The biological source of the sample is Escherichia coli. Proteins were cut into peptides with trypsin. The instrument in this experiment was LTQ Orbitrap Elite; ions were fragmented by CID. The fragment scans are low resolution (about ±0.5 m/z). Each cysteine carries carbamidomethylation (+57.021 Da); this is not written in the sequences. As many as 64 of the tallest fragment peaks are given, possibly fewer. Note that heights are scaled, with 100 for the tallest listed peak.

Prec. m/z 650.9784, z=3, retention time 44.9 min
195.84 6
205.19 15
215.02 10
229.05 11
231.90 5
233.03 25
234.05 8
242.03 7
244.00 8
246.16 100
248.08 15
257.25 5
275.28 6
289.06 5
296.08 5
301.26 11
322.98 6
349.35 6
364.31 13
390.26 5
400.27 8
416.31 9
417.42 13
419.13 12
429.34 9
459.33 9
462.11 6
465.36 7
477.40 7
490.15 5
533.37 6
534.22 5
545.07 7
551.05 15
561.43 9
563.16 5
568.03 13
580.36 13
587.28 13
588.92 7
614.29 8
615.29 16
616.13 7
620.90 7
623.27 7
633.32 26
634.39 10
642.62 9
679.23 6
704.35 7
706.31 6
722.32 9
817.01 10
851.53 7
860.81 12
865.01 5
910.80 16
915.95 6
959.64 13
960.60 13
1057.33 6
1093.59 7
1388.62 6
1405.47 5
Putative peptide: MTSCNQQATAQALKGDAR
Certainty: 0.99
Also possible: none
Modifications: only the fixed ones
Molecular formula: C76H131N27O29S2
Monoisotopic mass: 1949.9047 Da
Share of listed intensity explained: 40%
Bonds covered: 9 of 17
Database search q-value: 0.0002
Precursor neutral mass: 1949.913 Da
Residues whose order the peaks leave open: S3-N5, A8-T9, Q11-L13, K14-D16, A17-R18
Assigned peaks:
m/z 246.16: y2
m/z 465.36: y9²⁺
m/z 551.05: y11²⁺
m/z 615.29: y12²⁺
m/z 679.23: y13²⁺
m/z 910.80: y17²⁺
m/z 233.03: b2
m/z 722.32: b6
m/z 1093.59: b10
m/z 1405.47: b13
m/z 229.05: y2-NH3
m/z 400.27: y4-H2O
m/z 215.02: b2-H2O
m/z 462.11: b4-H2O
m/z 704.35: b6-H2O
m/z 1388.62: b13-NH3
m/z 205.19: a2